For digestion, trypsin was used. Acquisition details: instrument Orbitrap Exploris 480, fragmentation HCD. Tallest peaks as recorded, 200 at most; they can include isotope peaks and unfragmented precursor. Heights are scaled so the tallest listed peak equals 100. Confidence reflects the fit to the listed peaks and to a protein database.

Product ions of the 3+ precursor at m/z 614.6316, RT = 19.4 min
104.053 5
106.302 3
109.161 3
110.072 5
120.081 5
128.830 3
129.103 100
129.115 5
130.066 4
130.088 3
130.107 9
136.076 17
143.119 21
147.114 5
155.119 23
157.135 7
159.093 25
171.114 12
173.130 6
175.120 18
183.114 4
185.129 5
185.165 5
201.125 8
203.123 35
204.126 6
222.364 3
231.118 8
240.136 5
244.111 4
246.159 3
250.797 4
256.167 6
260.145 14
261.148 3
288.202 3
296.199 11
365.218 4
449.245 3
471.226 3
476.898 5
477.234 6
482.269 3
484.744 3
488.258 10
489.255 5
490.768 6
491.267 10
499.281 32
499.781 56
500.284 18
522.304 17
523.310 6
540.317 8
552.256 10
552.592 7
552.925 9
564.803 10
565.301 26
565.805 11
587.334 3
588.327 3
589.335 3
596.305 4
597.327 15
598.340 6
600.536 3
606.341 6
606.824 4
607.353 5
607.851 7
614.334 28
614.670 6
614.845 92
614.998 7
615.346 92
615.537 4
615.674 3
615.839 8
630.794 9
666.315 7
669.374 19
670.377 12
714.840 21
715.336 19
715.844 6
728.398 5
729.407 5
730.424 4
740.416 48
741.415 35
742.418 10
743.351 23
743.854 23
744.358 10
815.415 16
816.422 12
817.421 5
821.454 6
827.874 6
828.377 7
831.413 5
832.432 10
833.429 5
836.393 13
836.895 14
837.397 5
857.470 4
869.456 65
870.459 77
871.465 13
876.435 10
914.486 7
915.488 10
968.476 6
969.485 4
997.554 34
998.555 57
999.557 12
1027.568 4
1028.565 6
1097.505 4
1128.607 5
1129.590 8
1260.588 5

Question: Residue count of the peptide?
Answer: 15 residues.

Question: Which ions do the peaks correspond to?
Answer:
175.120 → y1 +R
288.202 → y2 +L
588.327 → y4 +HY
831.413 → y6 +EN
968.476 → y7 +H
484.744 → y7++
1097.505 → y8 +E
1260.588 → y9 +Y
630.794 → y9++
666.315 → y10++ +A
714.840 → y11++ +P
743.351 → y12++ +G
836.393 → y13++ +W
171.114 → b2 +AV
827.874 → y13-NH3++
143.119 → a2
110.072 → H immonium
129.115 → R immonium
136.076 → Y immonium
159.093 → W immonium
715.336 → y11++ 13C
743.854 → y12++ 13C
744.358 → y12++ 13C2
828.377 → y13-NH3++ 13C
836.895 → y13++ 13C
837.397 → y13++ 13C2
969.485 → y7 13C

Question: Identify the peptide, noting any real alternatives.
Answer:
1) AVWGPAYEHENHYLR: 0.99
Apparently also in the isolation window: VMKEAFYIAR [z=2] - b2 231.118, y2 246.159, b4 488.258, y4 522.304, y5 669.374, y6 740.416, y7 869.456, y8 997.554